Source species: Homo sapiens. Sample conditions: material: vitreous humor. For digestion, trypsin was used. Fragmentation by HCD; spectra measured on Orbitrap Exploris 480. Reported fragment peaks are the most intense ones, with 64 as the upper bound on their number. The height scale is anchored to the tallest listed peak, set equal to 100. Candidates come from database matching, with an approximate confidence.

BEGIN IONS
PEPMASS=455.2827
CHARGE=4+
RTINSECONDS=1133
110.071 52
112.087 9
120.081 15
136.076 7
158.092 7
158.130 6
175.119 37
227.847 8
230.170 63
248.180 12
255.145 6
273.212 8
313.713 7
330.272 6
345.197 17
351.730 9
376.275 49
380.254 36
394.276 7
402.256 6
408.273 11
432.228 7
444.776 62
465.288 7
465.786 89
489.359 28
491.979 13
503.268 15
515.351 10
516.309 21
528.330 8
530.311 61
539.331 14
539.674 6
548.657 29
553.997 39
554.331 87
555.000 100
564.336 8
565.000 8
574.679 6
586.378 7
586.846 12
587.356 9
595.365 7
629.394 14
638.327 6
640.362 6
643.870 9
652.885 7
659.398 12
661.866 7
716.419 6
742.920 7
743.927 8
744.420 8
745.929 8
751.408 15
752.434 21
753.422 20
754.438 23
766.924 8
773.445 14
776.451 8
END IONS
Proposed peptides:
  [TMT6plex]-N[Deamidated]K[TMT6plex]LDELNK[TMT6plex]R	firm
Error: +2.1 ppm; Bonds covered: 8 of 8; Species: Homo sapiens; Measured neutral mass: 1817.102 Da; Order not fixed by the main ion series: none
Peak identities: 112.087 immonium R-NH3, 158.092 y1-NH3, 175.119 y1, 230.170 cleaved tag, 345.197 b1, 351.730 b2++, 380.254 y4++, 408.273 b3++, 444.776 y5++, 465.786 b4++, 491.979 y8+++, 515.351 y2-NH3, 530.311 b5++, 586.378 internal K[TMT6plex]LD, 586.846 b6++, 629.394 y3-NH3, 643.870 b7++